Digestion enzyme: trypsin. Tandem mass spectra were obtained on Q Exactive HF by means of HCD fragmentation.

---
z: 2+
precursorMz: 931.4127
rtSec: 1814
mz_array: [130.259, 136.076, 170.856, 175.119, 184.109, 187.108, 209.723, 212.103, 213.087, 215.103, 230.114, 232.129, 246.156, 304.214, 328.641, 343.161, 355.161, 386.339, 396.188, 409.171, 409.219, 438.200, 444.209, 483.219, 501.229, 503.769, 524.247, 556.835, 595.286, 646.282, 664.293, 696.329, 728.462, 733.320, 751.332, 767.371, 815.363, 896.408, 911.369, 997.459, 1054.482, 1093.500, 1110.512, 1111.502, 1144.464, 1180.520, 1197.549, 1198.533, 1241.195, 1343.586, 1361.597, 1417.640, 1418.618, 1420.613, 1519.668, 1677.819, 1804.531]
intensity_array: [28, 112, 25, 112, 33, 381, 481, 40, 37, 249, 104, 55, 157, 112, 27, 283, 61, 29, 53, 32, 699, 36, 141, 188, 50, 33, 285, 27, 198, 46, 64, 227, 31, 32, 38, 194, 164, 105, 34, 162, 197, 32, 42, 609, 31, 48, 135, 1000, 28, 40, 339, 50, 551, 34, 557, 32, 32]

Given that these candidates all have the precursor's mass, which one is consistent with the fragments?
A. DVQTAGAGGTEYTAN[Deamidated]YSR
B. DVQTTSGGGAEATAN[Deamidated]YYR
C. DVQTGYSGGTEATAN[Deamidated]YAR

C, peptide DVQTGYSGGTEATAN[Deamidated]YAR. b and y ions with a match: 6 for A, 7 for B and 21 for C.

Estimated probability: 99%
What each peak is:
| m/z | ion |
|---|---|
| 175.119 | y1+ |
| 246.156 | y2+ |
| 409.219 | y3+ |
| 524.247 | y4+ |
| 595.286 | y5+ |
| 696.329 | y6+ |
| 767.371 | y7+ |
| 896.408 | y8+ |
| 997.459 | y9+ |
| 1054.482 | y10+ |
| 1111.502 | y11+ |
| 1198.533 | y12+ |
| 1361.597 | y13+ |
| 1418.618 | y14+ |
| 1519.668 | y15+ |
| 215.103 | b2+ |
| 343.161 | b3+ |
| 444.209 | b4+ |
| 501.229 | b5+ |
| 664.293 | b6+ |
| 751.332 | b7+ |
| 1093.500 | y11-H2O+ |
| 1180.520 | y12-H2O+ |
| 1343.586 | y13-H2O+ |
| 815.363 | y16-H2O++ |
| 483.219 | b5-H2O+ |
| 646.282 | b6-H2O+ |
| 733.320 | b7-H2O+ |
| 187.108 | a2+ |
| 212.103 | internal-QT-H2O |
| 230.114 | internal-QT |
| 409.171 | internal-TGYS |
| 136.076 | imm. Y |